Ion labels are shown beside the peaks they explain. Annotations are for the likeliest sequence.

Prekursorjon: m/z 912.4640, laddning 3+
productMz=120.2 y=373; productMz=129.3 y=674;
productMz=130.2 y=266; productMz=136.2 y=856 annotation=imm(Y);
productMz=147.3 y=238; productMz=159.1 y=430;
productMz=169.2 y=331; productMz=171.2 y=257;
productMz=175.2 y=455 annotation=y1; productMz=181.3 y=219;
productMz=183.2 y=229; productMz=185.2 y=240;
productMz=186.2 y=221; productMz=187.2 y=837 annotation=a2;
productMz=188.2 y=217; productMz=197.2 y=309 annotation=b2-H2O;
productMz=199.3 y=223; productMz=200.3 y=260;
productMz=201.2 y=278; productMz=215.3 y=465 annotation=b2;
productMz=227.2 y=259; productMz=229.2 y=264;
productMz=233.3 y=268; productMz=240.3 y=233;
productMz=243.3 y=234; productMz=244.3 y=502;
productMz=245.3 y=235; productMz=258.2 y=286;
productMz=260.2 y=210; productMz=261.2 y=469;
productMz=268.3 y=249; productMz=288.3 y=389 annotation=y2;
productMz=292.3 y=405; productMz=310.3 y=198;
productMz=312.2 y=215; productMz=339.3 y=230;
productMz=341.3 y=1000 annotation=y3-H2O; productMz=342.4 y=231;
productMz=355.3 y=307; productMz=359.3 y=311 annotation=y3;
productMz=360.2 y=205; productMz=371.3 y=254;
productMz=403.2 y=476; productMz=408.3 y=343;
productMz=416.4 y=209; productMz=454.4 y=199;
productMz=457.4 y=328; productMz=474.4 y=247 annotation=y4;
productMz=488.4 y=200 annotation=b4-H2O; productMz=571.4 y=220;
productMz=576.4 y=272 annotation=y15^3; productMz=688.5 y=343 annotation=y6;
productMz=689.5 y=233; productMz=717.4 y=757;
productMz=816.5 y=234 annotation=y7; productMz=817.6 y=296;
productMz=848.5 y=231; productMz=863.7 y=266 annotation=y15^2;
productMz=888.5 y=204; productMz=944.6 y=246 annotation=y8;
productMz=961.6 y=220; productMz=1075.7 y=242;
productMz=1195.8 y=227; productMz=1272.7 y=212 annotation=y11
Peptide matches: {"TIYQIEMMPEKVDNVQQTLDALR": "highly likely, 90%"}
PTMs: none
Elemental formula: C118H195N31O39S2
Matched intensity: 32%
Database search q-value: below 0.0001
Protein match: Peptidoglycan D,D-transpeptidase MrdA (mrdA, P0AD67)
Protein positions: 84-106
Protein's organism: Escherichia coli

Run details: Sampled organism(s): Escherichia coli. Sample details: material: cell pellet; medium: Mueller-Hinton II broth; time: overnight culture. Digestion enzyme: trypsin. The mass spectrometer used was Orbitrap Fusion Lumos, with HCD as the fragmentation method. Fragment masses are of low resolution, good to about 0.5 m/z.